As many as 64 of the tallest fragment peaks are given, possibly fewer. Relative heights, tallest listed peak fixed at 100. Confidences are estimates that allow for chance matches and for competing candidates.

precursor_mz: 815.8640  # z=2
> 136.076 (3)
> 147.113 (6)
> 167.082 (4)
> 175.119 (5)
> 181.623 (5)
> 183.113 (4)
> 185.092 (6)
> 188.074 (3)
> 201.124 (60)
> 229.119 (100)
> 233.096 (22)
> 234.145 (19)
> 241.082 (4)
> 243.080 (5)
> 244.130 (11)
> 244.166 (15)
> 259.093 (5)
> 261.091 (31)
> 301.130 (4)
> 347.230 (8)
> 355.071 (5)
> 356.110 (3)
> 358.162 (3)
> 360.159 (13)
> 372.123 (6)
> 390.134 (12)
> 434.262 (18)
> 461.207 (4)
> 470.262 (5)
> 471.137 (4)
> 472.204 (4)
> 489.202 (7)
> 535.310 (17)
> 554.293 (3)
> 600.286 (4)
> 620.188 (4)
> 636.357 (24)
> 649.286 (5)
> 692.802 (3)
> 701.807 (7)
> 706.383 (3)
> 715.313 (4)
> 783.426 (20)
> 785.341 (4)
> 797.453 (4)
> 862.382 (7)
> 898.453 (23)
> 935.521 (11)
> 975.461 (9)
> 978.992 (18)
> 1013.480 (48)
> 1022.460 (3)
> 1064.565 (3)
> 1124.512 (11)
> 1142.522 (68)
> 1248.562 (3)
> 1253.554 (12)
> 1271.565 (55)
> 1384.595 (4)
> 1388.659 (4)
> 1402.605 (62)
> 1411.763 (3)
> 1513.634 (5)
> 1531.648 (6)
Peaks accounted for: 147.11 is y1 +K | 234.15 is y2 +S | 347.23 is y3 +L | 434.26 is y4 +S | 535.31 is y5 +T | 636.36 is y6 +T | 783.43 is y7 +F | 898.45 is y8 +D | 1013.48 is y9 +D | 1142.52 is y10 +E | 1271.57 is y11 +E | 1402.61 is y12 +M | 701.81 is y12 2+ | 1531.65 is y13 +E | 229.12 is b2 +VE | 360.16 is b3 +M | 489.20 is b4 +E | 1124.51 is y10-H2O | 1253.55 is y11-H2O | 1384.60 is y12-H2O | 692.80 is y12-H2O 2+ | 1513.63 is y13-H2O | 201.12 is a2 | 461.21 is a4 | 233.10 is int EM-CO | 241.08 is int EE-H2O | 243.08 is int EM-H2O | 259.09 is int EE | 261.09 is int EM | 372.12 is int EME-H2O | 390.13 is int EME
Likeliest peptide: VEMEEDDFTTSLSK
Certainty: 99%
Alternatives: none
Calculated mass: 1629.7080 Da
Matched intensity: 80%
Bond coverage: 13 of 13
Observed mass: 1629.713 Da
Cleavage: one end was not made by the enzyme

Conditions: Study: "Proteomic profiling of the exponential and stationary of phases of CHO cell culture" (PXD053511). This one is from Cricetulus griseus. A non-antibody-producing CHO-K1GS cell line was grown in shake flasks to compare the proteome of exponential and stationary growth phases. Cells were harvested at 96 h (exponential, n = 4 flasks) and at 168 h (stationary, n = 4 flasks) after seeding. Proteins were digested with trypsin. Acquired on Orbitrap Eclipse with HCD.